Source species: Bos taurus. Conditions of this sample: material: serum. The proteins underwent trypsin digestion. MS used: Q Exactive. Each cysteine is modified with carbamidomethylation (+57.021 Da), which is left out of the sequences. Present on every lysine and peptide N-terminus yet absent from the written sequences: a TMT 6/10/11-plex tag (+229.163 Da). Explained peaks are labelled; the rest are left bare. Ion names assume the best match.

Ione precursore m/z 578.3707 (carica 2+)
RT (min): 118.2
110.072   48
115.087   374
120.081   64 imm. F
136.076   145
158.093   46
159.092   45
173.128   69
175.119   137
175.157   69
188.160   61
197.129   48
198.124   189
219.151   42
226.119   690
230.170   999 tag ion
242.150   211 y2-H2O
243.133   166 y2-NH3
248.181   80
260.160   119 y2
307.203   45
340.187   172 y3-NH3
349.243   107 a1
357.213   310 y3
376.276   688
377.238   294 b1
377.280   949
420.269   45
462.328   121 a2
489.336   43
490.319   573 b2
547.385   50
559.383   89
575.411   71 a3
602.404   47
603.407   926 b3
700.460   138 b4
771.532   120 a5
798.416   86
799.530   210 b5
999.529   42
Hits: {"FLLPVPQL": "secure"}
PTMs: only the fixed ones
Elemental formula: C55[13C]4H95N10[15N]O12
Calculated mass: 1154.7266 Da
Precursor error: +0.2 ppm
Explained intensity: 53%
Bonds covered: 6 of 7
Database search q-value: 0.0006
Source protein: Leucine rich alpha-2-glycoprotein 1 (LRG1, A0AAA9TBW3)
Residues: 123-130
Species: Bos taurus
Measured neutral mass: 1154.727 Da
Specificity: one end was not made by the enzyme
Residues the ladder does not order: Q7-L8